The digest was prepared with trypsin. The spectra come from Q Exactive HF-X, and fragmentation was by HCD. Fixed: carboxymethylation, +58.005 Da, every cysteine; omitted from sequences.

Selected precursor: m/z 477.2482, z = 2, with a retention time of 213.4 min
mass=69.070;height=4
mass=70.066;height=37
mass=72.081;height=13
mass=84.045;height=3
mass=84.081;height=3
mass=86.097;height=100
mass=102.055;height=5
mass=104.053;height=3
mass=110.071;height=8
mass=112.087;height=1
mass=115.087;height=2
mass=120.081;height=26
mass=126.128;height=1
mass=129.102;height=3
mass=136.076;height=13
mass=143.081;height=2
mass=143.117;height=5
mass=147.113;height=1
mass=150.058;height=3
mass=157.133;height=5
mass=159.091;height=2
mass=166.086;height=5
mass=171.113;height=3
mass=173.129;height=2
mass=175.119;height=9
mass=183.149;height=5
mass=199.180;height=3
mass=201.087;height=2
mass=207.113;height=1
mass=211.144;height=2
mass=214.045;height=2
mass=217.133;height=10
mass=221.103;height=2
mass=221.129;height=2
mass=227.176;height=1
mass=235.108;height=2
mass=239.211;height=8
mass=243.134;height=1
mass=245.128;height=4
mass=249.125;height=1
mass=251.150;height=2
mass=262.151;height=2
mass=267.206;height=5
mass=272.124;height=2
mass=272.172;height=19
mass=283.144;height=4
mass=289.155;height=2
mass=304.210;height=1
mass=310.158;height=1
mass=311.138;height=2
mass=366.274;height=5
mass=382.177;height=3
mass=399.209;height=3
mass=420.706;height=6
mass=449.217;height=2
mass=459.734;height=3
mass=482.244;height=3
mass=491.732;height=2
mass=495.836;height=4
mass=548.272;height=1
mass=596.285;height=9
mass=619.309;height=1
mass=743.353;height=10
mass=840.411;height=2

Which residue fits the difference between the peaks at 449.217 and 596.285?
The match is phenylalanine (F): gap 147.068, residue mass 147.068.

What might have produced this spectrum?
1) LPFFCLR: 0.99

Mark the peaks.
immonium P = 70.066 | immonium L/I = 86.097 | immonium R-NH3 = 112.087 | immonium F = 120.081 | y1 = 175.119 | a2 = 183.149 | b2 = 211.144 | internal PF-CO = 217.133 | internal PF = 245.128 | y6²⁺ = 420.706 | y3 = 449.217 | y4 = 596.285 | y5 = 743.353 | y6 = 840.411

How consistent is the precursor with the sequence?
By calculation the m/z is 477.2493, which means an error of -2.3 ppm.